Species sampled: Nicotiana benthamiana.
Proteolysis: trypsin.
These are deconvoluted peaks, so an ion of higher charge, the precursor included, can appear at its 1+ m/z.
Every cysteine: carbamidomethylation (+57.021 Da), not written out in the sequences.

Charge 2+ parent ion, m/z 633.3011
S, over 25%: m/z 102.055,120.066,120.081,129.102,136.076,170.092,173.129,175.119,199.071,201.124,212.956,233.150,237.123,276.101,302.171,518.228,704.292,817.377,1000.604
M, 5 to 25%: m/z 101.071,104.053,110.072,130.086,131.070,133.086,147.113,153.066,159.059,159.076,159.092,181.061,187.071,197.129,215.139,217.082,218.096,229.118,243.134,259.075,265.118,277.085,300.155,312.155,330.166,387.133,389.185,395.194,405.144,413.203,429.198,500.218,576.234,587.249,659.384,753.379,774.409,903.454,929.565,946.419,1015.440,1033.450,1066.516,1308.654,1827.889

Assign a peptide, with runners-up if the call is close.
ADLEM(ox)QIESLT
How sure: 0.99
Runners-up: nothing close

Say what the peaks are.
mz,ion
101.071,immonium Q
102.055,y1-18
104.053,immonium M
120.066,y1
159.076,a2
187.071,b2
215.139,y2-18
233.150,y2
300.155,b3
302.171,y3-18
312.155,int. IES-18
330.166,int. IES
387.133,int. EM(ox)Q-18
389.185,int. M(ox)QI
405.144,int. EM(ox)Q
429.198,b4
518.228,int. LEM(ox)Q
576.234,b5
704.292,b6
753.379,b7-64
817.377,b7
946.419,b8
1015.440,b9-18
1033.450,b9

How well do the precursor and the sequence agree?
Theoretical m/z = 633.3001, thus error = +1.5 ppm.

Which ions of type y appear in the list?
y1 and y2.

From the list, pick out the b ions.
b2, b3, b4, b5, b6, b7, b8 and b9.